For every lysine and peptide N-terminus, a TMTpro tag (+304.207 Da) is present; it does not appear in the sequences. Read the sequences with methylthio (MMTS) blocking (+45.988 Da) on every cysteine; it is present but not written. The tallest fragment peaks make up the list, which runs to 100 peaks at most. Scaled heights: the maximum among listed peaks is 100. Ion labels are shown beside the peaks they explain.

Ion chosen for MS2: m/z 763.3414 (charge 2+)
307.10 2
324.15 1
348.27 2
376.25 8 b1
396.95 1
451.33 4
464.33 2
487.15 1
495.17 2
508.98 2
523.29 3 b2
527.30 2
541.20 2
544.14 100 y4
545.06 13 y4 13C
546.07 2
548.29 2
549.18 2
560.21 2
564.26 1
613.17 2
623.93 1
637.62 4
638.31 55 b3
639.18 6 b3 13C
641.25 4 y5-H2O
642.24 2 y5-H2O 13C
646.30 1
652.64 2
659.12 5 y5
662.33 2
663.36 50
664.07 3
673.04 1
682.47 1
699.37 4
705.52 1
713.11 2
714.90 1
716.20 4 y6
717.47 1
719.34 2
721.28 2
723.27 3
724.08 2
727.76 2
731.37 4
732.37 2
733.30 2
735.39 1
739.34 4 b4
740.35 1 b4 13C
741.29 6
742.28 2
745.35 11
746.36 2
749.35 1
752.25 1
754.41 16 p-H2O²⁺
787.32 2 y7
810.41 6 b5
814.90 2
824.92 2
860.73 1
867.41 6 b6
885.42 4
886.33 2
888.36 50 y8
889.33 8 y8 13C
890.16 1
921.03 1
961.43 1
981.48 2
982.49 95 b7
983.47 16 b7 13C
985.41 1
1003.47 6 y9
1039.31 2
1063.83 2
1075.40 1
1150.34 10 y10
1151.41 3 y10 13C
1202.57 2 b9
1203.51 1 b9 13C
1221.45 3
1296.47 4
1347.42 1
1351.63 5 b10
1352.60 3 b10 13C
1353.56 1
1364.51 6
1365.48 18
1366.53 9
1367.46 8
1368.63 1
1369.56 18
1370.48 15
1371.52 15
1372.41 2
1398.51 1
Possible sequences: {"AFDTAGN(+0.98)GYCR": 0.99}
Mods: deamidation on N7 | Molecular formula: C58[13C]7H97N15[15N]2O21S2 | Calculated monoisotopic mass: 1524.6662 Da | Precursor error: +1.3 ppm | Explained intensity: 61% | Source protein: Fatty acid synthase (FASN, P49327) | Location: 214-224 | Protein's organism: Homo sapiens | Neutral mass: 1524.668 Da | Order not shown by the fragments: G8-Y9

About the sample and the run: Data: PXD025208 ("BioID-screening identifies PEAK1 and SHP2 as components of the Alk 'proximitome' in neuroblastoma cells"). Sample species: Homo sapiens. Proteolytic enzyme: trypsin. Acquisition details: instrument Orbitrap Fusion Lumos, fragmentation CID. Fragment tolerance: 0.5 m/z.